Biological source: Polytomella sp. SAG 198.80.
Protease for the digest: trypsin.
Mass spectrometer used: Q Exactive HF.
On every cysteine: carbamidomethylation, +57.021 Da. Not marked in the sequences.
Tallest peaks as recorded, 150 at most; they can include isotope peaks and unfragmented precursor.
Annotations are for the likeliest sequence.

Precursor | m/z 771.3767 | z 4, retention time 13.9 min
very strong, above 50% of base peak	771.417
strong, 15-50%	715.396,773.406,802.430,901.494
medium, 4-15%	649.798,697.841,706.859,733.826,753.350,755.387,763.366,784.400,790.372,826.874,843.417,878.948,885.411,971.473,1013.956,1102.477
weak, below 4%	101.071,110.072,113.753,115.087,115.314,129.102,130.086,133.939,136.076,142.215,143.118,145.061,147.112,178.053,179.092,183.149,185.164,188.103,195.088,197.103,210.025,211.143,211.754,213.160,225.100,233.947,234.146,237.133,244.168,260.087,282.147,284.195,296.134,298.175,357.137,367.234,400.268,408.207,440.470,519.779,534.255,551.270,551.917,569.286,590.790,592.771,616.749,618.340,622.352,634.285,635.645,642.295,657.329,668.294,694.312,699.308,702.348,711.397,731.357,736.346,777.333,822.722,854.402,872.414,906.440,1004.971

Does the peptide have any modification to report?
Nope.

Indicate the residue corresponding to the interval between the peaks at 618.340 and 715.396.
Between the peaks lies a gap of 97.056, matching proline (P), for which the residue mass is 97.053.

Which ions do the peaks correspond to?
ion	m/z
immonium H	110.072
y1-18	129.102
y1-17	130.086
b2	145.061
y1	147.112
PL-28 internal	183.149
HG internal	195.088
PL internal	211.143
y2	234.146
HV internal	237.133
b3	260.087
SHA internal	296.134
PLS internal	298.175
b4	357.137
y4	408.207
y10^2	519.779
PPLSSS internal	569.286
y6	618.340
y13^2	657.329
b7	694.312
b14^2	699.308
y14^2	706.859
y7	715.396
b15-18^2	733.826
b16-18^2	777.333
y8-18	784.400
y8	802.430
b17-18^2	826.874
y18^2	878.948
b18^2	885.411
y9	901.494
b21-18^2	1013.956
b11	1102.477

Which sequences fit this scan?
SGDPLSHGHVDSHASSVVSTSHVSPPLSSSK
Probability: 0.99

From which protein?
Glycosyl hydrolase family 13 catalytic domain-containing protein (PPAR00522_LOCUS14248, A0A7S0YJE6, Polytomella parva), residues 168 to 198.

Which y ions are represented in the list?
y1, y2, y4, y6, y7, y8, y9, y10, y13, y14 and y18.